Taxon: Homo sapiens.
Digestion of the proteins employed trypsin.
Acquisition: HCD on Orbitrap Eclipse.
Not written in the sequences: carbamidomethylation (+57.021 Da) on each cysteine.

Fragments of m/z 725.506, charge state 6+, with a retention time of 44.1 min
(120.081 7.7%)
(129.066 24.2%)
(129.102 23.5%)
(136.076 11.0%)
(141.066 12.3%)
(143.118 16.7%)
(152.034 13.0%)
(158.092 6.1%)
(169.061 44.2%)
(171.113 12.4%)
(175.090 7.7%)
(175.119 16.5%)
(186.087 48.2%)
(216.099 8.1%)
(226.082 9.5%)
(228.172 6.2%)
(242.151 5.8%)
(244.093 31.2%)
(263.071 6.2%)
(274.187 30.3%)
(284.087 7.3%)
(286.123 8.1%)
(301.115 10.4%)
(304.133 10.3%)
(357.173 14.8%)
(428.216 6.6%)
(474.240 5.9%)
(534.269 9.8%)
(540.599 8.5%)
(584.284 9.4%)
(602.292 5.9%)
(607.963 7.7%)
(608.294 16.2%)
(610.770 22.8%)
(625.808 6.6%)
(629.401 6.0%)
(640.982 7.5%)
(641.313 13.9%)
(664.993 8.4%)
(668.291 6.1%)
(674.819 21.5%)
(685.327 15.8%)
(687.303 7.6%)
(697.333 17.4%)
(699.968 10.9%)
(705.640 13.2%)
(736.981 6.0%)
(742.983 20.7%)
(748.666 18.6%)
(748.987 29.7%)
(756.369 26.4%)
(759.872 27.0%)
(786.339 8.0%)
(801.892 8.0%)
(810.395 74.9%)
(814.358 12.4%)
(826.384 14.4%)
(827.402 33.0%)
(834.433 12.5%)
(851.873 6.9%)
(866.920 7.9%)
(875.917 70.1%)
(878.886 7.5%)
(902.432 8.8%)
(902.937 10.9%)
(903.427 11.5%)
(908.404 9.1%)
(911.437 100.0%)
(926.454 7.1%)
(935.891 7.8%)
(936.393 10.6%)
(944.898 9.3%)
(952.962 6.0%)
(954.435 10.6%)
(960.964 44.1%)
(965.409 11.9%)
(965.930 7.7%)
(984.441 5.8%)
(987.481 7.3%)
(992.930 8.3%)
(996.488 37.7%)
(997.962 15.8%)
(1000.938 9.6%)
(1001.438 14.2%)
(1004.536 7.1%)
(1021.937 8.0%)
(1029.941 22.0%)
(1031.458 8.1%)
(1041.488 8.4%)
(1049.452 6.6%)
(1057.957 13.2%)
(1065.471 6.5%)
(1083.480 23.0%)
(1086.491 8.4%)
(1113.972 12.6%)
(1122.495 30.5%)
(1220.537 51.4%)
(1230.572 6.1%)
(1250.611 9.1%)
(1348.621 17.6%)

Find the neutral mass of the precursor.
4346.992 Da, where the mass equals 6 times (m/z − 1.00728).

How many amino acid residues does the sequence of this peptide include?
Peptide length = 37 residues.

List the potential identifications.
GQDM[+15.9949]ETEAHQNKLEEMINELAVAMTAVKHEQEYMEVR
Est. probability: 90%
Alternatives: GQDMETEAHQNKLEEM[+15.9949]INELAVAMTAVKHEQEYMEVR [5%]

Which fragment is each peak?
911.437 y(15)^2 | 810.395 y(13)^2 | 875.917 y(14)^2 | 1220.537 y(9) | 186.087 b(2) | 169.061 b(2)-NH3 | 960.964 y(16)^2 | 996.488 y(17)^2 | 244.093 int(QD) | 1122.495 b(19)^2 | 274.187 y(2) | 759.872 y(12)^2 | 1083.480 y(8) | 610.770 y(9)^2 | 674.819 y(10)^2 | 748.666 b(19)^3 | 1348.621 y(10) | 697.333 y(5) | 143.118 int(AV-CO) | 175.119 y(1) | 608.294 y(15)^3+i | 826.384 y(6) | 1001.438 b(17)^2+i | 641.313 y(16)^3+i | 1057.957 b(18)^2 | 705.640 b(18)^3 | 1113.972 b(19)-NH3^2 | 171.113 int(AV) | 814.358 b(14)^2 | 136.076 immonium Y | 902.937 y(15)-H2O^2+i | 936.393 b(16)-NH3^2+i | 954.435 y(7) | 301.115 b(3) | 304.133 int(AMT) | 534.269 y(4) | 1000.938 b(17)^2 | 584.284 y(14)^3 | 902.432 y(15)-H2O^2 | 540.599 y(13)^3 | 216.099 int(QD-CO) | 286.123 int(AMT-H2O) | 801.892 y(13)-NH3^2 | 866.920 y(14)-H2O^2 | 935.891 b(16)-NH3^2 | 607.963 y(15)^3 | 878.886 b(15)^2 | 640.982 y(16)^3 | 987.481 y(17)-H2O^2 | 284.087 b(3)-NH3 | 1049.452 b(18)-NH3^2 | 428.216 int(NELA) | 1065.471 y(8)-H2O | 228.172 int(VK) | 263.071 int(DM[+15.9949]) | 158.092 a(2) | 242.151 int(AVA)
Probably co-isolated: AGYTDKVVIGMDVAASEFFR/3 at m/z 726.03, with 129.066 b(2) | 685.327 y(5) | 756.369 y(6) | 827.402 y(7) | 834.433 b(8) | 1004.536 b(10) | 1250.611 b(12)